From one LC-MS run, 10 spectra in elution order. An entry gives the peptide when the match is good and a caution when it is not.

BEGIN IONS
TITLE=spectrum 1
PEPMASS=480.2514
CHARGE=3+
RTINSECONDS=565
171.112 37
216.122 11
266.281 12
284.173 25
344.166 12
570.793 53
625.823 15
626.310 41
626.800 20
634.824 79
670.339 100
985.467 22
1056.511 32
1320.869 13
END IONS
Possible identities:
- VAQSQREEVQHK	0.90
Observed mass: 1437.732 Da
Peaks accounted for:
mz,ion
284.173,y2
570.793,y9^2
634.824,y10^2
670.339,y11^2
171.112,b2
625.823,y10-18^2
626.310,y10-17^2

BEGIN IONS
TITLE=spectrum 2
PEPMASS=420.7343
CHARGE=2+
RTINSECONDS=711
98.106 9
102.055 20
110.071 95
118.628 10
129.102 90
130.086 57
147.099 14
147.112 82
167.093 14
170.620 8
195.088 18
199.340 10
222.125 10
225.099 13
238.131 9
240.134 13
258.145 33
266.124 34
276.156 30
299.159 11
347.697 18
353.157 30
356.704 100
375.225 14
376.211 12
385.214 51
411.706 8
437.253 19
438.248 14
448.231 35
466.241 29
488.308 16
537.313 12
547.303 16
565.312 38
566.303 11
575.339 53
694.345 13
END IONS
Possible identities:
- AGHSIVEK	0.98
Observed mass: 839.454 Da
Peaks accounted for:
mz,ion
147.112,y1
276.156,y2
375.225,y3
488.308,y4
575.339,y5
356.704,y6^2
385.214,y7^2
266.124,b3
353.157,b4
466.241,b5
565.312,b6
694.345,b7
129.102,y1-18
130.086,y1-17
258.145,y2-18
347.697,y6-18^2
376.211,y7-18^2
448.231,b5-18
547.303,b6-18
238.131,a3
438.248,a5
537.313,a6
167.093,internal GH-28
195.088,internal GH
225.099,internal HS
437.253,internal HSIV
102.055,imm. E
110.071,imm. H

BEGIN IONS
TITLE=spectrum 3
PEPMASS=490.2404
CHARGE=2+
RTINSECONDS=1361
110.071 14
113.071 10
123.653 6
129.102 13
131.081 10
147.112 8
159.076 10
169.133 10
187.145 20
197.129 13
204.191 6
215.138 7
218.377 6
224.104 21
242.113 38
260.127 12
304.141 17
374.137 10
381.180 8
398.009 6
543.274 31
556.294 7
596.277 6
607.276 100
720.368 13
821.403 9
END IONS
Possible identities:
- ASTLPEM(+15.99)SK	0.75
Observed mass: 978.466 Da
Peaks accounted for:
mz,ion
147.112,y1
381.180,y3
607.276,y5
304.141,y5^2
821.403,y7
159.076,b2
260.127,b3
129.102,y1-18
543.274,y5-64
242.113,b3-18
131.081,a2
187.145,internal TL-28
197.129,internal TL-18
215.138,internal TL
374.137,internal PEM(+15.99)

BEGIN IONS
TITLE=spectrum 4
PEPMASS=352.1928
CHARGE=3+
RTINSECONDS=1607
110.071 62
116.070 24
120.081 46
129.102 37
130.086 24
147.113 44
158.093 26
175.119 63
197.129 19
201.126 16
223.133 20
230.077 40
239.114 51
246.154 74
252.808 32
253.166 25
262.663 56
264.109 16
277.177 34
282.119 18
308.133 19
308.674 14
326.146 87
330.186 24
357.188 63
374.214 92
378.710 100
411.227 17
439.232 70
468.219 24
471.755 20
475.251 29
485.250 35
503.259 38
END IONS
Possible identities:
- STHLLEQAR	0.95
Observed mass: 1053.557 Da
Peaks accounted for:
mz,ion
175.119,y1
246.154,y2
374.214,y3
503.259,y4
308.674,y5^2
326.146,b3
439.232,b4
158.093,y1-17
357.188,y3-17
485.250,y4-18
308.133,b3-18
239.114,internal TH
110.071,imm. H

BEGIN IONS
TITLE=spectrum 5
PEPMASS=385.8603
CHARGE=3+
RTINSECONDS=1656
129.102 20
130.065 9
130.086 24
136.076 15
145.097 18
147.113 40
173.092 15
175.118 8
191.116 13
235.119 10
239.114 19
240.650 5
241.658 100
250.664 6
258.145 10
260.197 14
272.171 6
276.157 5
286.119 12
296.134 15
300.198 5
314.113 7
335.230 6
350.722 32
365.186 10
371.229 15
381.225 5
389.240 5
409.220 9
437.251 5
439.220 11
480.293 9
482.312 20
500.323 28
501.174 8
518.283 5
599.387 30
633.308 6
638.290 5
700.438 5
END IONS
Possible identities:
- THGLNDEEIK	0.99
Observed mass: 1154.559 Da
Peaks accounted for:
mz,ion
147.113,y1
260.197,y2
389.240,y3
518.283,y4
633.308,y5
239.114,b2
296.134,b3
409.220,b4
638.290,b6
129.102,y1-18
130.086,y1-17
371.229,y3-18
381.225,a4

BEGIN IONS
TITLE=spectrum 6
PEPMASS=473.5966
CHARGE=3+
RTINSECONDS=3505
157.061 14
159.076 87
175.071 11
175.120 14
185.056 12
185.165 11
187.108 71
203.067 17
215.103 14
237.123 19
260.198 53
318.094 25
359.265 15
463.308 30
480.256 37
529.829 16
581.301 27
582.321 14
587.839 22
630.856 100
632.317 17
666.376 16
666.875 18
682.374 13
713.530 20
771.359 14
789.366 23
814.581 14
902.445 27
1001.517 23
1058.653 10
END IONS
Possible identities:
- SASDDETKILVIK	0.98
Observed mass: 1417.768 Da
Peaks accounted for:
mz,ion
260.198,y2
359.265,y3
713.530,y6
814.581,y7
1058.653,y9
529.829,y9^2
630.856,y11^2
666.376,y12^2
159.076,b2
463.308,y8-18^2
175.071,internal SD-28
185.056,internal SD-18
203.067,internal SD
318.094,internal SDD
666.875,y12^2 isotope

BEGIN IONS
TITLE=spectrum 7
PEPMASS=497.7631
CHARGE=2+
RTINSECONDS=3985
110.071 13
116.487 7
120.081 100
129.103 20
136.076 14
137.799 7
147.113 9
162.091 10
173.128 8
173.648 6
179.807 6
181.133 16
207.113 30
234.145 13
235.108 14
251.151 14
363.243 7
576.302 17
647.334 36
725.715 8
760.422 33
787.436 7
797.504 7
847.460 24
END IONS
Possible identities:
- FSLADNLSK	0.95
Observed mass: 993.512 Da
Peaks accounted for:
mz,ion
147.113,y1
234.145,y2
576.302,y5
647.334,y6
760.422,y7
847.460,y8
235.108,b2
129.103,y1-18
207.113,a2
120.081,imm. F

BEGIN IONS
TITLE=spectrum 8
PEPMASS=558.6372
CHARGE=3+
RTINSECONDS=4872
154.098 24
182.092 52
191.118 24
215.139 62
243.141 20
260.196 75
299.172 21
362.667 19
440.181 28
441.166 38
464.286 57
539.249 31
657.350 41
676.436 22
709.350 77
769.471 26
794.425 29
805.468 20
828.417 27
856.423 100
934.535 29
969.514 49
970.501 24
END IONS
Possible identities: not identified
Observed mass: 1672.890 Da

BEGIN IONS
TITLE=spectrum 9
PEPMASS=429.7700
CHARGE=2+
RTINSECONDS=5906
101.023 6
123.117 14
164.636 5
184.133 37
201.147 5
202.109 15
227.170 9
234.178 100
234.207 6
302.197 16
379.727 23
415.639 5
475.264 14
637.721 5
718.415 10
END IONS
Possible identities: unknown
Observed mass: 857.525 Da

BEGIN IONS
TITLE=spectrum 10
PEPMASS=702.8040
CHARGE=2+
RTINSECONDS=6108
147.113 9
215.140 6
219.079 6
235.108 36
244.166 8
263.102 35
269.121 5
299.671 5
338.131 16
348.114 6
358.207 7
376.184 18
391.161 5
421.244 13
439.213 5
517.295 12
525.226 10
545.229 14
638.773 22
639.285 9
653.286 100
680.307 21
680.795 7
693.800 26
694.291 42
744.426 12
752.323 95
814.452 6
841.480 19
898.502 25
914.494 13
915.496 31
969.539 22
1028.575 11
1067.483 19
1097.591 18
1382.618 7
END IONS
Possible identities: unidentified
Observed mass: 1403.593 Da

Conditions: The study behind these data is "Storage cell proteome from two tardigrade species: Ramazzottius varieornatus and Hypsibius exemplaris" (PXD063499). The study's record names Ramazzottius varieornatus and Hypsibius exemplaris. Conditions of this sample: material: storage cells; treatment: starved 48 h. For digestion, trypsin was used. Instrument = Orbitrap Exploris 480; fragmentation = HCD.